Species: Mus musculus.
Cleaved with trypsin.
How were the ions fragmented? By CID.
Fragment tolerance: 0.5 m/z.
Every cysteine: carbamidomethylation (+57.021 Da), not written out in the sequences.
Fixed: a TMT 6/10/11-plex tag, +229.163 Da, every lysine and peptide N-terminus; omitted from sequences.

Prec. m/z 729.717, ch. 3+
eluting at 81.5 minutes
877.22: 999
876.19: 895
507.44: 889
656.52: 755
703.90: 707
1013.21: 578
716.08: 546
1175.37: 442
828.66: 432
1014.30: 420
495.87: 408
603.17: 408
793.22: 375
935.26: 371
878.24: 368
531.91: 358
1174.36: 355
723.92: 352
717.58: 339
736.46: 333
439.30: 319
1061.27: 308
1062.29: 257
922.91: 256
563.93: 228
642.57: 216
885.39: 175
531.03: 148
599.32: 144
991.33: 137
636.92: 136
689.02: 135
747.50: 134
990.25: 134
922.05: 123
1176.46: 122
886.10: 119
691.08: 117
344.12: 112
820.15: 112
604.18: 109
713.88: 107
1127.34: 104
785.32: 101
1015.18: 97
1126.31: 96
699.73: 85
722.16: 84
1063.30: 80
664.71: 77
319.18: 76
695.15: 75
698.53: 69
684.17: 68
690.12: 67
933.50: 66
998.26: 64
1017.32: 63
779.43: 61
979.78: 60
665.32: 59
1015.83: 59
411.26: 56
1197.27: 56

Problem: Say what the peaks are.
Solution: 507.44 -> y9^2+, 531.03 -> b8^2+, 531.91 -> y5, 563.93 -> y10^2+, 599.32 -> y11^2+, 603.17 -> y6, 604.18 -> y6 isotope, 656.52 -> b10^2+, 684.17 -> y13^2+, 689.02 -> b4, 690.12 -> b4 isotope, 716.08 -> y7, 736.46 -> b11^2+, 793.22 -> b12^2+, 820.15 -> b5, 828.66 -> b13^2+, 876.19 -> y8, 877.22 -> b6, 878.24 -> b6 isotope, 885.39 -> b14^2+, 922.05 -> y17^2+, 935.26 -> b15^2+, 990.25 -> b7, 1013.21 -> y9, 1014.30 -> y9 isotope, 1061.27 -> b8, 1062.29 -> b8 isotope, 1126.31 -> y10, 1174.36 -> b9, 1197.27 -> y11

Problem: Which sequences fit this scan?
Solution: NPTFMGLALHCIANVGSR
Conf.: 99%

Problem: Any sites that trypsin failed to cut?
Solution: None.

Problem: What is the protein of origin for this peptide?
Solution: AP-2 complex subunit alpha-2 (Ap2a2, P17427), residues 124 to 141.